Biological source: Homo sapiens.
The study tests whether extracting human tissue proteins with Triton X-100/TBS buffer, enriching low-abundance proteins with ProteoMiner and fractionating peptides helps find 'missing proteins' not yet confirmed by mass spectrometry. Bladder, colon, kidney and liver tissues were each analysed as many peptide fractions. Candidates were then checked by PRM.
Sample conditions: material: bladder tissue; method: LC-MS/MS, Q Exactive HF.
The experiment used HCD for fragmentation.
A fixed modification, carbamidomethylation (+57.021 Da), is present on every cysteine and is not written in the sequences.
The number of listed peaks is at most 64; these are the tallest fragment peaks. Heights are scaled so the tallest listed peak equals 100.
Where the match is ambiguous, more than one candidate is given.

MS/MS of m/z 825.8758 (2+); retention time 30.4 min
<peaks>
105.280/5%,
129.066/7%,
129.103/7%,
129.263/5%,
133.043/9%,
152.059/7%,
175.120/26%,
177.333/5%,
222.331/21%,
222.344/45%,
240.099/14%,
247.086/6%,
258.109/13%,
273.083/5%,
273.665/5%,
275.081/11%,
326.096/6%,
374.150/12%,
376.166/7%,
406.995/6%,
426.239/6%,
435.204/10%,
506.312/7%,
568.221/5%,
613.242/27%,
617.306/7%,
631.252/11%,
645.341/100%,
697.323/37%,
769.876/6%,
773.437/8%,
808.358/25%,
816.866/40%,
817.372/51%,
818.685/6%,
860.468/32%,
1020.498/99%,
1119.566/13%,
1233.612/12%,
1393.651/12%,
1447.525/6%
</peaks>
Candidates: {"EQCNVCSKPIMER": "very strong"}
Chemical formula: C65H111N21O23S3
Bond coverage: 9 of 12
Protein: Lipoma-preferred partner (LPP, Q93052)
Neutral mass: 1649.737 Da
Order taken from the database: E1-Q2, P9-I10, M11-E12
Explained peaks: imm(C(cam)) = 133.043; y1 = 175.120; b2-H2O = 240.099; int CN-CO = 247.086; b2 = 258.109; int CN = 275.081; int CNV = 374.150; int CSK = 376.166; y3 = 435.204; b5-H2O = 613.242; y10 2+ = 617.306; b5 = 631.252; y5 = 645.341; y11 2+ = 697.323; y6 = 773.437; p-H2O 2+ = 816.866; p-H2O 2+ M+1 = 817.372; y7 = 860.468; y8 = 1020.498; y9 = 1119.566; y10 = 1233.612; y11 = 1393.651